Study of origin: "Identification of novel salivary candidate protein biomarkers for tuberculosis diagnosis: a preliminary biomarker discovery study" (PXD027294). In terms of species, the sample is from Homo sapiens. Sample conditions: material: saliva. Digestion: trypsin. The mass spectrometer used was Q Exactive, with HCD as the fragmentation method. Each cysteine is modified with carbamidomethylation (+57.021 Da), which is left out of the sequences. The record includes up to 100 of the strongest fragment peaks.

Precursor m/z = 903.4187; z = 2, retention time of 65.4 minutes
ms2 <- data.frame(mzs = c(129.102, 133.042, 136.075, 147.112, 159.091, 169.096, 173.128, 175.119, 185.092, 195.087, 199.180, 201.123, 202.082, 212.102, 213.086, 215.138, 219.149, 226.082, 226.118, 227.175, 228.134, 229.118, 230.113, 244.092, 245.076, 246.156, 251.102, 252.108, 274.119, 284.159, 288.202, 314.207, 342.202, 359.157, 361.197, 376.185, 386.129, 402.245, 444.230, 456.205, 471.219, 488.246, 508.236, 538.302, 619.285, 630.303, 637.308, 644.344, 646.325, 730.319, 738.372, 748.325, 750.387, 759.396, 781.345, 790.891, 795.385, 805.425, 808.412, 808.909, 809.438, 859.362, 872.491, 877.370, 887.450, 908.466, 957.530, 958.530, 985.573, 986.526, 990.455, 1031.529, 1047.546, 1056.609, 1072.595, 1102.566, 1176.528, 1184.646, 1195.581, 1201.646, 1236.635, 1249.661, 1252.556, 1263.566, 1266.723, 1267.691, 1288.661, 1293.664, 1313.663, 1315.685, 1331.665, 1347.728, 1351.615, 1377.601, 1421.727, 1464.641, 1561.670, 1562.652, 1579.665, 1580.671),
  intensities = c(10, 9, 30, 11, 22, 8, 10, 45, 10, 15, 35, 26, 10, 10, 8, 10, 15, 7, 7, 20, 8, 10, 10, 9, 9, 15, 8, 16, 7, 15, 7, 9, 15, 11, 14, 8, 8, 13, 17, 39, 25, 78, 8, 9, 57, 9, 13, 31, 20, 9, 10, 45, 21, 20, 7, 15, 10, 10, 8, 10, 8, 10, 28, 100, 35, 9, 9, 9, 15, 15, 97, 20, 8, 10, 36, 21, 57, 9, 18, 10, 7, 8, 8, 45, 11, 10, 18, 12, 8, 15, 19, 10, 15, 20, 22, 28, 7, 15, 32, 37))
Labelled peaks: 159.091 imm W, 175.119 y1, 185.092 internal-PS, 199.180 a2, 201.123 internal-LD-28, 202.082 internal-SN, 227.175 b2, 229.118 internal-LD, 274.119 internal-SW, 314.207 a3, 342.202 b3, 471.219 y4-17, 488.246 y4, 619.285 y5, 630.303 b6, 730.319 y6-18, 748.325 y6, 859.362 y7-18, 877.370 y7, 990.455 y8, 1176.528 y9, 1263.566 y10, 1377.601 y11, 1464.641 y12, 1561.670 y13-18, 1562.652 y13-17, 1579.665 y13, 1580.671 y13 13C
Putative peptide: LLDSNSWIEEMPSER
Estimated confidence: confident, 99%
Molecular formula: C77H120N20O28S
Theoretical neutral mass: 1804.8302 Da
Precursor mass error: -4.0 ppm
Bond coverage: 11 of 14
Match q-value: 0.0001
Residues whose order the peaks leave open: P12-E14